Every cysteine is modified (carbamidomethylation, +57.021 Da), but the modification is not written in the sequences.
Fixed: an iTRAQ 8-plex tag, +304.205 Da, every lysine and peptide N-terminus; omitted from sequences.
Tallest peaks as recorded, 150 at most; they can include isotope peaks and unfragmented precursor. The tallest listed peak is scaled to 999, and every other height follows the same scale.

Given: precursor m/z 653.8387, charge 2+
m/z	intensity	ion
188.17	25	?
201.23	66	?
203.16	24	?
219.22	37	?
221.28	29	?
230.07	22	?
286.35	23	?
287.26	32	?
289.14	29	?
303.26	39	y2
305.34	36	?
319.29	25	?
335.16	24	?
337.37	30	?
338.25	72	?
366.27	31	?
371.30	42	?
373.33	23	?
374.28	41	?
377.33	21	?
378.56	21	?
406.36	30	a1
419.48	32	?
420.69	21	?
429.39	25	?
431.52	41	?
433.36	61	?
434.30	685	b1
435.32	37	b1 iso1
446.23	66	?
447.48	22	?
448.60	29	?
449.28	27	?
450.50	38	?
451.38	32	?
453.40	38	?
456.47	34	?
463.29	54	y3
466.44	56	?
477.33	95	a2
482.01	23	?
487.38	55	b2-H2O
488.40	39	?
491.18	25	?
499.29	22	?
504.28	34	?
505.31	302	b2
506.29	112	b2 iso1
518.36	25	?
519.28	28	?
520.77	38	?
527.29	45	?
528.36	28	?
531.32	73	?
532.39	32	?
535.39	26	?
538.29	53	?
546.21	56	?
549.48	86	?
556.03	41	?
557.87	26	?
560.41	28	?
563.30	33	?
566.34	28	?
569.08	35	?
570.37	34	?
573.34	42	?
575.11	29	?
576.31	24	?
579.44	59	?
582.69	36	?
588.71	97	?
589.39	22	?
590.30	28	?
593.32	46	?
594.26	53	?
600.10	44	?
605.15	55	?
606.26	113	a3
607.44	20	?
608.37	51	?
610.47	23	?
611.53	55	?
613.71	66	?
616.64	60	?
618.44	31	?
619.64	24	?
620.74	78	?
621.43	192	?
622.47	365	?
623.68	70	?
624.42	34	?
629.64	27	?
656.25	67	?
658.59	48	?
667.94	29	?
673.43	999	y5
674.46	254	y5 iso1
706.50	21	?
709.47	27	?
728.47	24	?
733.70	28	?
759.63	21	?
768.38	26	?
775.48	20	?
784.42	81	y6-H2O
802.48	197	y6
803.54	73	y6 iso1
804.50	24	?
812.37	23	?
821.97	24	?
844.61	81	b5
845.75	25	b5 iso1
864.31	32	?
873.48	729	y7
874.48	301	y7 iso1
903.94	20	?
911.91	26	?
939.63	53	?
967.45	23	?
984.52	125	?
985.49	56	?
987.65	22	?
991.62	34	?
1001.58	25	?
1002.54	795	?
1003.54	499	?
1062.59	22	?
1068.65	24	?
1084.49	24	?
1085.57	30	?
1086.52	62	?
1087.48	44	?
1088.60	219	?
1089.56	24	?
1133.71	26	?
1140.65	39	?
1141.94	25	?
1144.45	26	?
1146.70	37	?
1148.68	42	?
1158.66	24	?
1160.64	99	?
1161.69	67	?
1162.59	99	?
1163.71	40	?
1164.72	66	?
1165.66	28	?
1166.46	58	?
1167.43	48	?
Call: EAEPLCQR
ID confidence: 95%
PTMs: only the fixed ones
Chemical formula: C47[13C]7H91N16[15N]O18S
Theoretical neutral mass: 1305.6654 Da
Share of listed intensity explained: 38%
Bonds covered: 5 of 7
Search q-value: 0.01
Stretches of unproven order: P4-L5, Q7-R8

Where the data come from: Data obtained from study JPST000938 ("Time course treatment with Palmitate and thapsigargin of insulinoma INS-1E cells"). Sampled organism(s): Rattus rattus. Experimental condition: material: INS-1E insulinoma cells; strain: INS-1E. Proteins were subjected to digestion with trypsin. MS instrument: LTQ Orbitrap Velos | fragmentation: CID. Fragment tolerance: 0.5 m/z.